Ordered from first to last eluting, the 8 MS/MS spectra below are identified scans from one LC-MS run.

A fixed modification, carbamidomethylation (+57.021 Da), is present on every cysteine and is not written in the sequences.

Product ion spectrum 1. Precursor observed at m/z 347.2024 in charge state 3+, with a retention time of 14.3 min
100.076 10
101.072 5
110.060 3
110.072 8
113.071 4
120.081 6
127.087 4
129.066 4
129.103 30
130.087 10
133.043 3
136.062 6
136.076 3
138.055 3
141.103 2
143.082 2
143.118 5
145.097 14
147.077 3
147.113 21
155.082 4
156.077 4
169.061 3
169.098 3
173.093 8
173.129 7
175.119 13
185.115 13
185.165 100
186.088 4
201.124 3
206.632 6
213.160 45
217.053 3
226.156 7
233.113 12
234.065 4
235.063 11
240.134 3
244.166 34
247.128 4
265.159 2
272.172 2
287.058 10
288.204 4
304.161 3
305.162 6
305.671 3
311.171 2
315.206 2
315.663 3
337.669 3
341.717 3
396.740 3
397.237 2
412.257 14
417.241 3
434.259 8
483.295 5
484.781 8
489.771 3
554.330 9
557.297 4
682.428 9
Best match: ATGQKAAPAPK, 0.99
Peak labels: {"y2": 244.166, "y1-18": 129.103, "y1": 147.113, "a2": 145.097, "y4": 412.257, "y1-17": 130.087, "y6": 554.330, "y7": 682.428, "y9^2": 434.259, "b2": 173.093, "y10^2": 484.781, "y2-18": 226.156, "y4^2": 206.632, "y5": 483.295, "Q immonium": 101.072, "b2-18": 155.082, "internal AAP": 240.134, "b7-18^2": 305.671, "y7^2": 341.717, "y3": 315.206, "y8-17^2": 397.237, "internal AAPA": 311.171}

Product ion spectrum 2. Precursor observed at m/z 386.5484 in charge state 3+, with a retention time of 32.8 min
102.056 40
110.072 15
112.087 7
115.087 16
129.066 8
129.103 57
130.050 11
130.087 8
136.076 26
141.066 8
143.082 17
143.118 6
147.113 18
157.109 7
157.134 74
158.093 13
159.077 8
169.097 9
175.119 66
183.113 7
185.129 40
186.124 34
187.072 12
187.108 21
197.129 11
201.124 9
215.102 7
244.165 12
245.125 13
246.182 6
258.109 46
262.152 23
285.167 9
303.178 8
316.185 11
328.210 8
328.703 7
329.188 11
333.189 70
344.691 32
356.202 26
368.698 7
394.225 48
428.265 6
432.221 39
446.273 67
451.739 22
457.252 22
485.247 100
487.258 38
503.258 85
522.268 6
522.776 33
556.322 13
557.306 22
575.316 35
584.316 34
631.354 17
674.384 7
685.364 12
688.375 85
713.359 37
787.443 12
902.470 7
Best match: LAADVGKAGAER, 0.90
Peak labels: {"y5-18": 485.247, "y5": 503.258, "y7": 688.375, "a2": 157.134, "y1": 175.119, "y8^2": 394.225, "internal AAD": 258.109, "E immonium": 102.056, "b2": 185.129, "y4": 432.221, "y10^2": 487.258, "internal GK": 186.124, "y11^2": 522.776, "y7^2": 344.691, "y9^2": 451.739, "internal DV-28": 187.108, "y6": 631.354, "internal AA": 143.082, "internal AA-28": 115.087, "y1-17": 158.093, "y8": 787.443, "internal AD": 187.072, "internal AD-28": 159.077, "internal AG": 129.066, "R-17 immonium": 112.087, "y9": 902.470, "y1-18": 157.109, "internal DV": 215.102}

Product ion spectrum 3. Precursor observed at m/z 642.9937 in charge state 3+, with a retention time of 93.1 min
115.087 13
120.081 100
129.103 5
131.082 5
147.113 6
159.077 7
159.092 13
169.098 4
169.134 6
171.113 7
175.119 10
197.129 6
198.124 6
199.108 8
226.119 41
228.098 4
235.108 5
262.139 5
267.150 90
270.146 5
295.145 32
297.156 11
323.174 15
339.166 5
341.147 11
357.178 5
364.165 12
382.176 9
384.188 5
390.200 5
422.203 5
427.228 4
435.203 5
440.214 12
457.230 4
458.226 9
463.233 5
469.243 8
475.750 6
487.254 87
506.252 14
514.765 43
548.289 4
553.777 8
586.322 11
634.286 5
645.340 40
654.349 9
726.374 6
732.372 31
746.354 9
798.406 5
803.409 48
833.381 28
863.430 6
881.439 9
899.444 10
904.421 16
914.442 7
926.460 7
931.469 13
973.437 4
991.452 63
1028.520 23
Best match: TPASTPVSGTPQASPMIER, 0.99
Peak labels: {"y7": 803.409, "y9^2": 514.765, "y5": 645.340, "y6": 732.372, "y9": 1028.520, "y5^2": 323.174, "y9-17^2": 506.252, "y8": 931.469, "b5-18": 440.214, "internal PQA": 297.156, "y1": 175.119, "b10": 899.444, "b7": 654.349, "b10-18": 881.439, "b5": 458.226, "b2": 199.108, "y8-17": 914.442, "a2": 171.113, "y14-18^2": 726.374, "b9": 798.406, "internal GTPQ": 384.188, "b4-18": 339.166, "b3": 270.146, "b4": 357.178, "y8-18^2": 457.230, "y4": 548.289}

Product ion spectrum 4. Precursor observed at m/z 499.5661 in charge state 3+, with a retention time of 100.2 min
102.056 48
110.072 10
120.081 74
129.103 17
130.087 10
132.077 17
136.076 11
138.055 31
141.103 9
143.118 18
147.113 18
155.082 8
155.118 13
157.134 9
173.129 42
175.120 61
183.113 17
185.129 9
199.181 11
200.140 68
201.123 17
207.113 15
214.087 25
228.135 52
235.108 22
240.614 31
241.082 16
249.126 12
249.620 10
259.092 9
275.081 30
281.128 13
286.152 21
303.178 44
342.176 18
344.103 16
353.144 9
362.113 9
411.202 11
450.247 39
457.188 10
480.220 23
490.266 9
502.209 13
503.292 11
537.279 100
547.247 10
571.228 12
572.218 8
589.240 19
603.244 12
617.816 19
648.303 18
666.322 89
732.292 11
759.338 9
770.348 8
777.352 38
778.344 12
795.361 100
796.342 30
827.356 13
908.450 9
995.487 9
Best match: NINCSIEESFQR, 0.99
Peak labels: {"y4": 537.279, "y6": 795.361, "y5": 666.322, "F immonium": 120.081, "a2": 200.140, "y1": 175.120, "b2": 228.135, "E immonium": 102.056, "y2": 303.178, "internal SI-28": 173.129, "y3": 450.247, "y6-18": 777.352, "internal NC": 275.081, "internal SF": 235.108, "y2-17": 286.152, "b5": 589.240, "b3": 342.176, "internal SI-18": 183.113, "internal SI": 201.123, "internal NCS-18": 344.103, "internal EE-18": 241.082, "internal SF-28": 207.113, "b4": 502.209, "y6-17": 778.344, "b5-18": 571.228, "y8": 995.487, "internal EE": 259.092, "y7": 908.450, "internal NCS": 362.113, "b5-17": 572.218}

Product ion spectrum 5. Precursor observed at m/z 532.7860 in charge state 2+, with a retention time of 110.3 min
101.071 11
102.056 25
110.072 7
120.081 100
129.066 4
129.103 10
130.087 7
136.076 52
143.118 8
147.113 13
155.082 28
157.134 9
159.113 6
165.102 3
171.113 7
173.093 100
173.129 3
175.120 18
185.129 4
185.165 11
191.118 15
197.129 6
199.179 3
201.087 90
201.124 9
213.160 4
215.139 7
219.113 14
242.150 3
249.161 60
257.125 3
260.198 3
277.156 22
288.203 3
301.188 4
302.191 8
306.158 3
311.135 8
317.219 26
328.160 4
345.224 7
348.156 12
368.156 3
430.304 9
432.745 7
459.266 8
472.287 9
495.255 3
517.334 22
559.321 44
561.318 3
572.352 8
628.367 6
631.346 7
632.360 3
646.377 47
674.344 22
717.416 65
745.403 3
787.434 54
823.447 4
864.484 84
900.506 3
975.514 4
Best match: AEFAESLGLK, 0.99
Peak labels: {"a2": 173.093, "F immonium": 120.081, "b2": 201.087, "y8": 864.484, "y7": 717.416, "y6": 646.377, "y3": 317.219, "E immonium": 102.056, "y5": 517.334, "internal FA-28": 191.118, "internal FA": 219.113, "y1": 147.113, "b3": 348.156, "y1-18": 129.103, "internal SL": 201.124, "y4": 430.304, "internal LG-28": 143.118, "y1-17": 130.087, "y8^2": 432.745, "internal LG": 171.113, "y6-18": 628.367, "y9-18": 975.514, "y2": 260.198, "internal SL-28": 173.129}

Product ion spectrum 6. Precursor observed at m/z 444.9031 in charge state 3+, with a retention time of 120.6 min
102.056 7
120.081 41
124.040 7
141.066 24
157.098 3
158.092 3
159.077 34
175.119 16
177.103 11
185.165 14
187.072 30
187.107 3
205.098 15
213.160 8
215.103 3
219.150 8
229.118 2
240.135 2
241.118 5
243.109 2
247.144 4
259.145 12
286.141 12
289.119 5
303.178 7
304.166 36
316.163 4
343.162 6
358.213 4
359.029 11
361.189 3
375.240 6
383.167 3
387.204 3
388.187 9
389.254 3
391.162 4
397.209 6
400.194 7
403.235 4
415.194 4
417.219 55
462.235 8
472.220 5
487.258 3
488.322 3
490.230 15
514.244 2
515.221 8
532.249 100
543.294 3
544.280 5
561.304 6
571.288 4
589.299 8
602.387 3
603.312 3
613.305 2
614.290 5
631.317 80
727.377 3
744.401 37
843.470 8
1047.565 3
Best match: GEVGFVLVDNQR, 0.99
Peak labels: {"y4": 532.249, "y5": 631.317, "y3": 417.219, "F immonium": 120.081, "y6": 744.401, "internal VGF": 304.166, "a2": 159.077, "b2": 187.072, "y1": 175.119, "internal GF": 205.098, "b5": 490.230, "internal VL-28": 185.165, "b3": 286.141, "internal GF-28": 177.103, "a5": 462.235, "y7": 843.470, "b6": 589.299, "y4-17": 515.221, "internal FV-28": 219.150, "internal VL": 213.160, "E immonium": 102.056, "y3-17": 400.194, "y2": 303.178, "b4": 343.162, "a6": 561.304, "b5-18": 472.220, "y5-17": 614.290, "internal VGFV": 403.235, "b6-18": 571.288, "internal FV": 247.144, "y5^2": 316.163, "internal VD": 215.103, "y8-17^2": 487.258, "internal VG": 157.098, "y6-17": 727.377, "y1-17": 158.092, "y9": 1047.565, "internal VD-28": 187.107, "internal EV": 229.118, "internal NQ": 243.109, "y5-18": 613.305}

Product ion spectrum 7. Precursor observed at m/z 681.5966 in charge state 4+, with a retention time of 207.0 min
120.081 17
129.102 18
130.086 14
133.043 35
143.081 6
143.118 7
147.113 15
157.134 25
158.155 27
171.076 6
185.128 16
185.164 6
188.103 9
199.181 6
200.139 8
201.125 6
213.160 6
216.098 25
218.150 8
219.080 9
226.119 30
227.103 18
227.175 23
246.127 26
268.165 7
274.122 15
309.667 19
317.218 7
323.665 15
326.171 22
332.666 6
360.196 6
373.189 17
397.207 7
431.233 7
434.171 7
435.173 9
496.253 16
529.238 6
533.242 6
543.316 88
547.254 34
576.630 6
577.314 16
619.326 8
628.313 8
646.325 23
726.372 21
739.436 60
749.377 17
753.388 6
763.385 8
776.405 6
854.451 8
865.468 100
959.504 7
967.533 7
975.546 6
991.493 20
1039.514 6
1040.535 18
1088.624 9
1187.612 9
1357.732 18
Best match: NTAM(ox)LVCSTPQFPHGVIDPVPEVAK, 0.99
Peak labels: {"y16^2": 865.468, "y5": 543.316, "y7": 739.436, "C(cam) immonium": 133.043, "b5": 547.254, "internal PQ": 226.119, "b2": 216.098, "b6": 646.325, "internal IDP": 326.171, "y20^3": 726.372, "internal PE": 227.103, "y1-18": 129.102, "y13": 1357.732, "internal LVC": 373.189, "F immonium": 120.081, "y16^3": 577.314, "y1": 147.113, "y1-17": 130.086, "internal AM(ox)": 219.080, "a2": 188.103, "y2": 218.150, "y8": 854.451, "b6-18": 628.313, "y2-18": 200.139, "b4": 434.171, "y18^2": 959.504, "y3": 317.218, "internal AM(ox)LV": 431.233, "internal PEVA": 397.207, "internal LV-28": 185.164, "b5-18": 529.238, "y19^2": 1039.514, "internal M(ox)LV": 360.196, "internal LV": 213.160, "y2-17": 201.125}

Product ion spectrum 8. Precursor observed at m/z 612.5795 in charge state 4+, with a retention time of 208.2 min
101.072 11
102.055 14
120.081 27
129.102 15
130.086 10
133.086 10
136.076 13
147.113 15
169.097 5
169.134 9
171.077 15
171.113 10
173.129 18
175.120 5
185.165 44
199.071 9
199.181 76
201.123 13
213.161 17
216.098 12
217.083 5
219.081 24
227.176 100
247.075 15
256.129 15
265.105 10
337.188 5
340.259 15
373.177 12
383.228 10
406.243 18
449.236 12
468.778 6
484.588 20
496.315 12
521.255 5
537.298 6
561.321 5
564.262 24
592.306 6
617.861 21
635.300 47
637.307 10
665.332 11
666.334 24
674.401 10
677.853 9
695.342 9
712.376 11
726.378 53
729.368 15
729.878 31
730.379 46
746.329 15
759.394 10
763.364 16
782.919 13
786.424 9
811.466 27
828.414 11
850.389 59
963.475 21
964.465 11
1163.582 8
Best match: LLISSLSESPASVSILSQADNTSK, 0.90
Peak labels: {"b2": 227.176, "a2": 199.181, "y8": 850.389, "y6": 635.300, "y5": 564.262, "y9": 963.475, "internal IS-28": 173.129, "y7": 763.364, "b3": 340.259, "y7-17": 746.329, "y1-18": 129.102, "y1": 147.113, "internal SPA": 256.129, "E immonium": 102.055, "internal IS": 201.123, "internal SQ": 216.098, "b5-18": 496.315, "y7-18^2": 373.177, "y4": 449.236, "Q immonium": 101.072, "y15^2": 759.394, "y1-17": 130.086, "internal SE-18": 199.071, "y11": 1163.582, "internal SE": 217.083, "internal PA": 169.097}

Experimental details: The specimen is from Homo sapiens. Sample details: material: colorectal tissue, microdissected cells (FFPE); clinical group: adenoma. enzyme=trypsin. These are HCD spectra.